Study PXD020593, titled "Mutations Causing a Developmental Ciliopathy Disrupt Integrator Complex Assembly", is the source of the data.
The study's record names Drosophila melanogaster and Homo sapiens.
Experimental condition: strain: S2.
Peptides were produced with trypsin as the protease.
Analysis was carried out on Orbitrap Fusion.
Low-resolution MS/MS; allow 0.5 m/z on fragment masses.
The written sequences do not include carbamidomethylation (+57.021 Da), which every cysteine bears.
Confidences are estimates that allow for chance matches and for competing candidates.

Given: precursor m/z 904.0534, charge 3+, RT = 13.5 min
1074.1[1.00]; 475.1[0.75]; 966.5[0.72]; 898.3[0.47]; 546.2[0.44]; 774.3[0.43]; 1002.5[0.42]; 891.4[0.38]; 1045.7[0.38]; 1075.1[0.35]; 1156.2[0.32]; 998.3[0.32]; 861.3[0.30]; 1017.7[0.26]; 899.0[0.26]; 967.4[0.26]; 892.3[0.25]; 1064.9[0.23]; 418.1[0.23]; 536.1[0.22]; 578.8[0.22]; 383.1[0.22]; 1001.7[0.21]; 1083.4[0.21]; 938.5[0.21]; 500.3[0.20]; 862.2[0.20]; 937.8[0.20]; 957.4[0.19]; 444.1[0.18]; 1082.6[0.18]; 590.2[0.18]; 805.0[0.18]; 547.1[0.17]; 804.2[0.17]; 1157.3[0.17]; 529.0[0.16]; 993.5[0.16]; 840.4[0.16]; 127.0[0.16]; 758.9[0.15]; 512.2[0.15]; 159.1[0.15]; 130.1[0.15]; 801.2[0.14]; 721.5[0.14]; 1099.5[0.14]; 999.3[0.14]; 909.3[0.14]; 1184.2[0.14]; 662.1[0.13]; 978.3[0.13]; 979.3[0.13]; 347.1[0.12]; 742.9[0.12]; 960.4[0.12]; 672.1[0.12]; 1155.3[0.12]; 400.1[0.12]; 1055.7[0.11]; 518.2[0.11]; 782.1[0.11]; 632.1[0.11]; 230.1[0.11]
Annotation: 230.1 = b3 | 418.1 = y4 | 475.1 = y5 | 536.1 = a7 | 578.8 = y12²⁺ | 590.2 = y6 | 774.3 = y8 | 801.2 = y17²⁺ | 861.3 = y9 | 862.2 = y9+i | 898.3 = precursor-H2O³⁺ | 909.3 = y19²⁺ | 937.8 = y20²⁺ | 957.4 = y21-H2O²⁺ | 966.5 = y21²⁺ | 998.3 = y10 | 999.3 = y10+i | 1001.7 = y22²⁺ | 1045.7 = y23²⁺ | 1074.1 = y24²⁺ | 1155.3 = y25²⁺ | 1156.2 = y12 | 1157.3 = y12+i | 1184.2 = y26²⁺
Peptide: GN[Deamidated]GGGGYGSAGGSESTASVSAHSPSDGPSSK, probability 95%
Chemical formula: C107H164N34O49; Calculated monoisotopic mass: 2709.1386 Da; Precursor neutral mass: 2709.138 Da